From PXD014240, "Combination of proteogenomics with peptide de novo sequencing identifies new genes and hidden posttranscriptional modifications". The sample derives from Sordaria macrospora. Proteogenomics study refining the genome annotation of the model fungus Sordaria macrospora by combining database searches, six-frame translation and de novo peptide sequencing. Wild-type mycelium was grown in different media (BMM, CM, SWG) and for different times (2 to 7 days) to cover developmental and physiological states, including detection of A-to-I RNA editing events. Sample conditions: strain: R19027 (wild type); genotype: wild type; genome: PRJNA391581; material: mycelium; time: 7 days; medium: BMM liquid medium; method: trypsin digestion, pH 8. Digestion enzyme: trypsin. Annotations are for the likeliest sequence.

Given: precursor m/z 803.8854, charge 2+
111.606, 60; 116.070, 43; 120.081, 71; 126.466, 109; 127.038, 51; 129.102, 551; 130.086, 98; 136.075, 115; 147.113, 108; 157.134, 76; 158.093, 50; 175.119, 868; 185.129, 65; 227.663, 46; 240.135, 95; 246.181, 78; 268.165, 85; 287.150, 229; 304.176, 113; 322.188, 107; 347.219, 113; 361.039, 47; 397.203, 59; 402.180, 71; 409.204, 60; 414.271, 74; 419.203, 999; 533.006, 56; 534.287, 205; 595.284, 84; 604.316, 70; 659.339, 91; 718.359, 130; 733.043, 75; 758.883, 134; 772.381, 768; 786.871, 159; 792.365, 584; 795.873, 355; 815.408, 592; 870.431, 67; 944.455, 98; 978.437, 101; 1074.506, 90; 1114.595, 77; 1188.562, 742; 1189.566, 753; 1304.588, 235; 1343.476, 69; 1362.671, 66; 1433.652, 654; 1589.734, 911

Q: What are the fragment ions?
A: {"Imm-F": 120.081, "int LA-CO": 157.134, "y1-NH3": 158.093, "y1": 175.119, "int LA": 185.129, "b2-NH3": 287.150, "b2": 304.176, "b3-NH3": 402.180, "b3": 419.203, "y4": 534.287, "y6": 792.365, "b7": 815.408, "b8": 944.455, "y8": 978.437, "y9-NH3": 1074.506, "y10": 1188.562, "y10 M+1": 1189.566}

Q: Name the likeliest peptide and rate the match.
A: FRDPLADEEAC[+57.0215]KR (confidence 0.99)

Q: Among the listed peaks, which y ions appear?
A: y1, y4, y6, y8 and y10.

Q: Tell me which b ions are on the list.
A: b2, b3, b7 and b8.

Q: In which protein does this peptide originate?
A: 1,3-beta-glucanosyltransferase (SMACR_05105, A0A8S8ZMX4), residues 63 to 75.